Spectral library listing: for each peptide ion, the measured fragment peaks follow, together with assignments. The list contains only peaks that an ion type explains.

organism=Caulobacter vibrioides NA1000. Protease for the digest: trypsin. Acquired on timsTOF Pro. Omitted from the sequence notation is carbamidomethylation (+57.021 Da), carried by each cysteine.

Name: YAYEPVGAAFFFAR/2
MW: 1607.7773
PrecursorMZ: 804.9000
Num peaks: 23
207.110 6 a2
217.095 2 b2-H2O
235.108 3 b2
265.120 4 int. YE-CO
293.114 13 int. YE
346.140 2 int. AYE-H2O
364.151 4 int. AYE
370.179 2 a3
396.221 4 int. PVGAA
398.170 33 b3
527.213 24 b4
540.292 2 y4
624.270 4 b5
670.325 2 y5-NH3
687.367 8 y5
687.847 2 y12²⁺
723.331 3 b6
758.393 13 y6
886.457 27 y8
985.516 5 y9
1065.552 2 y10-NH3
1082.577 100 y10
1211.611 11 y11
Est. probability: 0.99

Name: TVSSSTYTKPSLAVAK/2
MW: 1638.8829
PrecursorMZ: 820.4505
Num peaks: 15
201.121 1 b2
218.150 2 y2
388.258 3 y4
444.208 1 b5-H2O
539.319 3 y10²⁺
667.417 3 y7-H2O
676.873 2 y13²⁺
685.425 11 y7
720.394 11 y14²⁺
726.333 1 b7
761.425 1 y15-NH3²⁺
813.517 4 y8
914.566 2 y9
1077.641 1 y10
1639.891 100 prec
Est. probability: 0.99

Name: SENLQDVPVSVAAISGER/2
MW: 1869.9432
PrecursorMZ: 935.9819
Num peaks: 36
217.080 2 b2
331.125 20 b3
343.162 2 int. QDV
357.175 3 int. ENL
361.182 6 y3
416.214 7 a4
426.200 2 b4-H2O
427.182 2 b4-NH3
444.208 20 b4
448.216 25 y4
456.246 2 int. LQDV
471.220 7 int. NLQD
555.238 6 b5-NH3
561.299 10 y5
572.266 15 b5
632.334 10 y6
669.277 14 b6-H2O
687.294 31 b6
703.375 18 y7
758.366 11 a7
786.364 56 b7
802.443 3 y8
889.473 13 y9
982.487 4 b9
988.541 5 y10
1067.583 2 y11-H2O
1069.520 2 b10
1085.596 100 y11
1168.575 2 b11
1184.660 9 y12
1239.612 2 b12
1299.693 12 y13
1423.753 2 b14
1427.753 11 y14
1540.833 3 y15
1870.953 43 prec
Est. probability: 0.99

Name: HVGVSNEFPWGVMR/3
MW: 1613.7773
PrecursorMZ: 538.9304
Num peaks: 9
393.222 10 b4
462.247 17 y4
480.257 12 b5
576.288 8 b6-H2O
594.298 24 b6
648.326 22 y5
695.342 7 a7
723.345 44 b7
745.382 100 y6
Est. probability: 0.99